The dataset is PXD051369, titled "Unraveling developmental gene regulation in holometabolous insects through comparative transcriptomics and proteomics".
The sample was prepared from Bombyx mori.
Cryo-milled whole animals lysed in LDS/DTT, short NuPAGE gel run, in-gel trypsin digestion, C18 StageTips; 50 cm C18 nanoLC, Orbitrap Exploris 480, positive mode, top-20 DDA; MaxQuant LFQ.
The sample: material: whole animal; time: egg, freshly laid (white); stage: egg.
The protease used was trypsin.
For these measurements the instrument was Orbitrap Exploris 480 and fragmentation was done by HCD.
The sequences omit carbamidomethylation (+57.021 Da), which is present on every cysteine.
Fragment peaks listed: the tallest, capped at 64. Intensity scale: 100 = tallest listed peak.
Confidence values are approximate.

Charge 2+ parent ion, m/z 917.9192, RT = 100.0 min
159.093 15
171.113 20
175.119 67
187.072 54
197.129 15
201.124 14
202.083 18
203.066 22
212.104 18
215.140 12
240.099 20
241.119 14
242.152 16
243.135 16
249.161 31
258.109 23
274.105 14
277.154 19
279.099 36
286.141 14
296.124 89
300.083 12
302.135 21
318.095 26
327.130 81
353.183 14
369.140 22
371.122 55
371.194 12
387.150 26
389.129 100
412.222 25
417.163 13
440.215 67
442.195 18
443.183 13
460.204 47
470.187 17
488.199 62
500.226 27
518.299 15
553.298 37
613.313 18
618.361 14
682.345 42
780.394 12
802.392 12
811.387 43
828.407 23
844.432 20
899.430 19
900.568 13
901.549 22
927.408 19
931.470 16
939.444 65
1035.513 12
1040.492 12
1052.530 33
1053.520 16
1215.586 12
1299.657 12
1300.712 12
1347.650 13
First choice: ADSDVPNDILEEQLYN, 0.90
Mods: none; Formula: C78H119N19O32; Calculated monoisotopic mass: 1833.8269 Da; Explained intensity: 52%; Bonds covered: 7 of 15; Termini: one end was not made by the enzyme; Residues the ladder does not order: A1-D2, P6-I9, E11-L14, Y15-N16
Ion assignments:
mz,ion
187.072,b2
274.105,b3
279.099,y2-NH3
296.124,y2
300.083,DSD-H2O internal
302.135,SDV internal
318.095,DSD internal
327.130,PND internal
353.183,EQL-H2O internal
369.140,EEQ-H2O internal
371.122,b4-H2O
371.194,EQL internal
387.150,EEQ internal
389.129,b4
417.163,DSDV internal
440.215,PNDI internal
460.204,a5
470.187,b5-H2O
488.199,b5
553.298,PNDIL internal
682.345,PNDILE internal
927.408,b9
1040.492,b10
1347.650,y11